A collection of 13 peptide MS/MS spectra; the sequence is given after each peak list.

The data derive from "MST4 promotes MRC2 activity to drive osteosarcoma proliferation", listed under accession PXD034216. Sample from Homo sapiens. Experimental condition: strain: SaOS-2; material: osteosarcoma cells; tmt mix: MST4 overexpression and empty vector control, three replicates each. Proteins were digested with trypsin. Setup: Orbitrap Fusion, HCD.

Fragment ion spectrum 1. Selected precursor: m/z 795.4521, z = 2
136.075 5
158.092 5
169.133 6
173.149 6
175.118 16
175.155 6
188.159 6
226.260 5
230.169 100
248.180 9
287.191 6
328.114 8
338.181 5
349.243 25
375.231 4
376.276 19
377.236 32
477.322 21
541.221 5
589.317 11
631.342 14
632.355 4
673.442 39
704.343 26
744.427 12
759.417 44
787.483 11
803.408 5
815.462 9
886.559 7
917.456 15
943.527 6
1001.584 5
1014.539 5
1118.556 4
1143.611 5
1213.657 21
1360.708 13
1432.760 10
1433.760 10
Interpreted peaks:
376.276 → y_1+
477.322 → y_2+
673.442 → y_4+
787.483 → y_5+
886.559 → y_6+
1001.584 → y_7+
1213.657 → y_9+
377.236 → b_1+
589.317 → b_3+
704.343 → b_4+
803.408 → b_5+
917.456 → b_6+
349.243 → a_1+
328.114 → internal PDD
541.221 → internal PDDVN
230.169 → whole tag
Top candidate: (tmt)-FPDDVNPVTK(tmt)
Posterior probability: 99%

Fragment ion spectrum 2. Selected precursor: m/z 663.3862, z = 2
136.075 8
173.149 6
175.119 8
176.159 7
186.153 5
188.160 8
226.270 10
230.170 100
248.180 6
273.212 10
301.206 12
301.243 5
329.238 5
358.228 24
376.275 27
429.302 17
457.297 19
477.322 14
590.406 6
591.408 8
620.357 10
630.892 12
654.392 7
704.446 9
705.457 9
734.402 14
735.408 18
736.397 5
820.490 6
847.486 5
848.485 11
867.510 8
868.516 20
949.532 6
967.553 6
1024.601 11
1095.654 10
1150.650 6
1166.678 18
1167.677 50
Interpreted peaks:
376.275 → y_1+
329.238 → b_1+
301.243 → a_1+
654.392 → prec-H2O++
136.075 → Imm-Y
230.170 → whole tag
Top candidate: (tmt)-VGQYIC(cam)K(tmt)
Posterior probability: 85%
Alternatives: anything else (15%)

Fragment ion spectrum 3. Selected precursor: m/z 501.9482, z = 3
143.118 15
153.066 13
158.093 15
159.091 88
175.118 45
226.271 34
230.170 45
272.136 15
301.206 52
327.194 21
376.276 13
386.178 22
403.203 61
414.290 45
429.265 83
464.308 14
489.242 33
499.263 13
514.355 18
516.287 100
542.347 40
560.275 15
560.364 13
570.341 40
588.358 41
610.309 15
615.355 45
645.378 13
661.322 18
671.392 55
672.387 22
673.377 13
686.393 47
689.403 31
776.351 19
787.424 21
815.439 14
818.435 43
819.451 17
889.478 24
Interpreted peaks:
175.118 → y_1+
403.203 → y_3+
516.287 → y_4+
615.355 → y_5+
686.393 → y_6+
815.439 → y_7+
301.206 → b_1+
414.290 → b_2+
588.358 → b_4+
689.403 → b_5+
818.435 → b_6+
889.478 → b_7+
158.093 → y_1-NH3+
272.136 → y_2-NH3+
386.178 → y_3-NH3+
499.263 → y_4-NH3+
570.341 → b_4-H2O+
671.392 → b_5-H2O+
230.170 → whole tag
Top candidate: (tmt)-AISSTEAVLNNR
Posterior probability: 99%

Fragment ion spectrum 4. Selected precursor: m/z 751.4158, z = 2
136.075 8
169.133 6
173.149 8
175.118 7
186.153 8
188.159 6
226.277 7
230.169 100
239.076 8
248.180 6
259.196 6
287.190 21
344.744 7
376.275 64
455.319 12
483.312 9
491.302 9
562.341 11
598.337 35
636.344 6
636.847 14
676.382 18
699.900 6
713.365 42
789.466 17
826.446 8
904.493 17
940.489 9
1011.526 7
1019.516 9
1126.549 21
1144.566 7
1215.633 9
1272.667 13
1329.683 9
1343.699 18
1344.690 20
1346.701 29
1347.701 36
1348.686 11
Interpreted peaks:
376.275 → y_1+
491.302 → y_2+
562.341 → y_3+
676.382 → y_4+
789.466 → y_5+
904.493 → y_6+
1019.516 → y_7+
1215.633 → y_9+
287.190 → b_1+
483.312 → b_3+
598.337 → b_4+
713.365 → b_5+
826.446 → b_6+
940.489 → b_7+
1011.526 → b_8+
1126.549 → b_9+
259.196 → a_1+
455.319 → a_3+
230.169 → whole tag
Top candidate: (tmt)-GPVDDINADK(tmt)
Posterior probability: 99%

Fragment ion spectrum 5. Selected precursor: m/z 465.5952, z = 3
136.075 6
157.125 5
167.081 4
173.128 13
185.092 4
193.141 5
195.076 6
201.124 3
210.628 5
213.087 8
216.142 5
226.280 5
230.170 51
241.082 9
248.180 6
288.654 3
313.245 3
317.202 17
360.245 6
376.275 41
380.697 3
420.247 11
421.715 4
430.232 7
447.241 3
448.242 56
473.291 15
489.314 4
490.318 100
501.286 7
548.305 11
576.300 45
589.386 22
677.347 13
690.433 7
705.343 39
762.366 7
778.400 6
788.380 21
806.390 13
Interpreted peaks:
376.275 → y_1+
490.318 → y_2+
589.386 → y_3+
690.433 → y_4+
317.202 → b_1+
448.242 → b_2+
576.300 → b_3+
705.343 → b_4+
806.390 → b_5+
473.291 → y_2-NH3+
430.232 → b_2-H2O+
788.380 → b_5-H2O+
420.247 → a_2+
548.305 → a_3+
677.347 → a_4+
778.400 → a_5+
173.128 → internal TV-CO
201.124 → internal TV
230.170 → whole tag
Top candidate: (tmt)-SMQETVNK(tmt)
Posterior probability: 99%

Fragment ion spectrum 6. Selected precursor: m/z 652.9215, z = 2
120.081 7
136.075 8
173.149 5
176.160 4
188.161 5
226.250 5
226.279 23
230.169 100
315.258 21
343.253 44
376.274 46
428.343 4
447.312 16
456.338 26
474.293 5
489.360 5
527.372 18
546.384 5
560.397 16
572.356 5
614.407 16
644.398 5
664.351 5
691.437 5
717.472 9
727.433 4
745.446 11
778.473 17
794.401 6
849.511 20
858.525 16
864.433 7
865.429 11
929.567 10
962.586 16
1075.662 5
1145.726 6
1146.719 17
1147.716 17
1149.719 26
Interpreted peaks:
376.274 → y_1+
447.312 → y_2+
560.397 → y_3+
691.437 → y_4+
778.473 → y_5+
849.511 → y_6+
962.586 → y_7+
343.253 → b_1+
456.338 → b_2+
527.372 → b_3+
614.407 → b_4+
745.446 → b_5+
858.525 → b_6+
929.567 → b_7+
727.433 → b_5-H2O+
315.258 → a_1+
428.343 → a_2+
644.398 → prec-NH3++
230.169 → whole tag
Top candidate: (tmt)-LLASMLAK(tmt)
Posterior probability: 99%

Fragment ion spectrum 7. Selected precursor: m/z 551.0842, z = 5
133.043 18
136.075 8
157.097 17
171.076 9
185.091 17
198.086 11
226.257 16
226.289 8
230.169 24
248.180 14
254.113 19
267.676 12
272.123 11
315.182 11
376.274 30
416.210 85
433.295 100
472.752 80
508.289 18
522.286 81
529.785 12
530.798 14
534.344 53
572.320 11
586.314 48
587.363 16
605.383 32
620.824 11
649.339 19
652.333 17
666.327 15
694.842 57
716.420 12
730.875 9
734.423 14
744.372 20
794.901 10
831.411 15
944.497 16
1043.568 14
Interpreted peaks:
376.274 → y_1+
433.295 → y_2+
534.344 → y_3+
267.676 → y_3++
605.383 → y_4+
734.423 → y_5+
315.182 → b_3++
831.411 → b_5+
416.210 → b_5++
944.497 → b_6+
472.752 → b_6++
1043.568 → b_7+
522.286 → b_7++
586.314 → b_8++
666.327 → b_9++
694.842 → b_10++
744.372 → b_11++
794.901 → b_12++
587.363 → y_4-H2O+
716.420 → y_5-H2O+
529.785 → y_9-H2O++
157.097 → internal GV
185.091 → internal SP
254.113 → internal SPS-H2O
272.123 → internal SPS
133.043 → Imm-C(cam)
230.169 → whole tag
Top candidate: (tmt)-RQDSDLVQC(cam)GVTSPSSAEATGK(tmt)
Posterior probability: 99%

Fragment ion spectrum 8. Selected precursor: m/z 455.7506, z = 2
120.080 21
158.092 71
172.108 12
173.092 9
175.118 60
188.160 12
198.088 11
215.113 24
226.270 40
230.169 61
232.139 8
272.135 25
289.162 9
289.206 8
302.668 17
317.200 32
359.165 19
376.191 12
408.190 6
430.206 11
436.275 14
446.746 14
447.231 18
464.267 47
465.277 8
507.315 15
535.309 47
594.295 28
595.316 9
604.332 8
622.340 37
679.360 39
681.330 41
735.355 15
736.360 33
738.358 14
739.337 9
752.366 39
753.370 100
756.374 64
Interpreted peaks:
175.118 → y_1+
232.139 → y_2+
289.162 → y_3+
376.191 → y_4+
447.231 → y_5+
594.295 → y_6+
317.200 → b_1+
464.267 → b_2+
535.309 → b_3+
622.340 → b_4+
679.360 → b_5+
158.092 → y_1-NH3+
215.113 → y_2-NH3+
272.135 → y_3-NH3+
359.165 → y_4-NH3+
430.206 → y_5-NH3+
604.332 → b_4-H2O+
289.206 → a_1+
436.275 → a_2+
507.315 → a_3+
446.746 → prec-H2O++
120.080 → Imm-F
230.169 → whole tag
Top candidate: (tmt)-SFASGGR
Posterior probability: 99%

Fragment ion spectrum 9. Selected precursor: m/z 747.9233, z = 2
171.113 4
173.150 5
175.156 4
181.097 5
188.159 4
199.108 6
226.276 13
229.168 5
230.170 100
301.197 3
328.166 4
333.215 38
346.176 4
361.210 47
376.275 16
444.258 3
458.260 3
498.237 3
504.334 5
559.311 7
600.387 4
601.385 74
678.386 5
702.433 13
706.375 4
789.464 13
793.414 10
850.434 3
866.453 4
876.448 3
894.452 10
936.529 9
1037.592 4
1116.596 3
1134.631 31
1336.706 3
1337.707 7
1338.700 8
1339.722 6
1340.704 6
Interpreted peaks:
376.275 → y_1+
504.334 → y_3+
601.385 → y_4+
702.433 → y_5+
789.464 → y_6+
936.529 → y_7+
1037.592 → y_8+
1134.631 → y_9+
361.210 → b_1+
458.260 → b_2+
559.311 → b_3+
706.375 → b_4+
793.414 → b_5+
894.452 → b_6+
876.448 → b_6-H2O+
333.215 → a_1+
678.386 → a_4+
171.113 → internal PT-CO
181.097 → internal PT-H2O
199.108 → internal PT
328.166 → internal PTF-H2O
346.176 → internal PTF
230.170 → whole tag
Top candidate: (tmt)-MPTFSTPGAK(tmt)
Posterior probability: 99%

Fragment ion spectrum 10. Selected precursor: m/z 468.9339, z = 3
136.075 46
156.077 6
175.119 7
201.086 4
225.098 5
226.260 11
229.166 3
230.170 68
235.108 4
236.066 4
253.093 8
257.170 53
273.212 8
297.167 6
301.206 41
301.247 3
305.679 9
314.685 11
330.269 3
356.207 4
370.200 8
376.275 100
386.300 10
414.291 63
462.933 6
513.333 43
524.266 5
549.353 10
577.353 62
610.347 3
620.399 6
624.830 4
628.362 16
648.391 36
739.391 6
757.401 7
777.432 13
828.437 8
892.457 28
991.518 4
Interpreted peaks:
376.275 → y_1+
513.333 → y_2+
257.170 → y_2++
628.362 → y_3+
314.685 → y_3++
757.401 → y_4+
828.437 → y_5+
301.206 → b_1+
414.291 → b_2+
577.353 → b_3+
648.391 → b_4+
777.432 → b_5+
892.457 → b_6+
610.347 → y_3-H2O+
305.679 → y_3-H2O++
739.391 → y_4-H2O+
370.200 → y_4-H2O++
273.212 → a_1+
549.353 → a_3+
620.399 → a_4+
462.933 → prec-H2O+++
201.086 → internal AE
225.098 → internal DH-CO
235.108 → internal YA
253.093 → internal DH
136.075 → Imm-Y
230.170 → whole tag
Top candidate: (tmt)-AIYAEDHK(tmt)
Posterior probability: 99%

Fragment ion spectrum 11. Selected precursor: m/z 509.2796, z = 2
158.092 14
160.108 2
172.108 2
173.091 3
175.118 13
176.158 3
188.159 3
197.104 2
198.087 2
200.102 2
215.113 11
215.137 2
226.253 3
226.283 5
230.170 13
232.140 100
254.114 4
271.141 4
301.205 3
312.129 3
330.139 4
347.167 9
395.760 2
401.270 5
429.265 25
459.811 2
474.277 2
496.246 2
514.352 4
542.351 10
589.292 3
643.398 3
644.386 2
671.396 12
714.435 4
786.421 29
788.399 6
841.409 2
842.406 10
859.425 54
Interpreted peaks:
175.118 → y_1+
232.140 → y_2+
347.167 → y_3+
589.292 → y_5+
301.205 → b_1+
429.265 → b_2+
542.351 → b_3+
671.396 → b_4+
786.421 → b_5+
158.092 → y_1-NH3+
215.113 → y_2-NH3+
330.139 → y_3-NH3+
401.270 → a_2+
514.352 → a_3+
643.398 → a_4+
230.170 → whole tag
Top candidate: (tmt)-AQLEDGR
Posterior probability: 99%

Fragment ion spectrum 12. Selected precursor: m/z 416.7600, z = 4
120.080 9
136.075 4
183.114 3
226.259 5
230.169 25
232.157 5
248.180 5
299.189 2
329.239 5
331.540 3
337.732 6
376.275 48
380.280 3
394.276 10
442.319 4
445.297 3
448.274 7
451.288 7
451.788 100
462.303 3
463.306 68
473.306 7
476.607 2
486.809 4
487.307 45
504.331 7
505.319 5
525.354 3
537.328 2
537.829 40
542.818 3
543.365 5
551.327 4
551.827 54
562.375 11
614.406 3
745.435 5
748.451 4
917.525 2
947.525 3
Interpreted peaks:
376.275 → y_1+
463.306 → y_2+
232.157 → y_2++
562.375 → y_3+
337.732 → b_2++
394.276 → b_3++
451.788 → b_4++
487.307 → b_5++
551.827 → b_6++
445.297 → y_2-H2O+
542.818 → b_6-H2O++
230.169 → whole tag
Top candidate: (tmt)-SK(tmt)LDAEVSK(tmt)
Posterior probability: 99%

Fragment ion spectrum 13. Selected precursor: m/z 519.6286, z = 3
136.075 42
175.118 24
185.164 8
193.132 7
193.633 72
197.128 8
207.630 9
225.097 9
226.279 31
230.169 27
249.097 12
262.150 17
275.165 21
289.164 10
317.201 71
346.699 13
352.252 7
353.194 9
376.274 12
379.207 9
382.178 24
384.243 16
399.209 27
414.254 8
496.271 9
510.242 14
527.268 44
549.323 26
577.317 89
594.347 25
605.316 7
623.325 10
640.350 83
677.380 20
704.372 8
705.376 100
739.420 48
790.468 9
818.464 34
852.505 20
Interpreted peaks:
175.118 → y_1+
262.150 → y_2+
399.209 → y_3+
527.268 → y_4+
640.350 → y_5+
739.420 → y_6+
852.505 → y_7+
317.201 → b_1+
414.254 → b_2+
577.317 → b_3+
705.376 → b_4+
818.464 → b_5+
382.178 → y_3-NH3+
510.242 → y_4-NH3+
623.325 → y_5-NH3+
549.323 → a_3+
677.380 → a_4+
790.468 → a_5+
225.097 → internal HS
379.207 → internal LQH
136.075 → Imm-Y
230.169 → whole tag
Top candidate: (tmt)-SPYQLVLQHSR
Posterior probability: 99%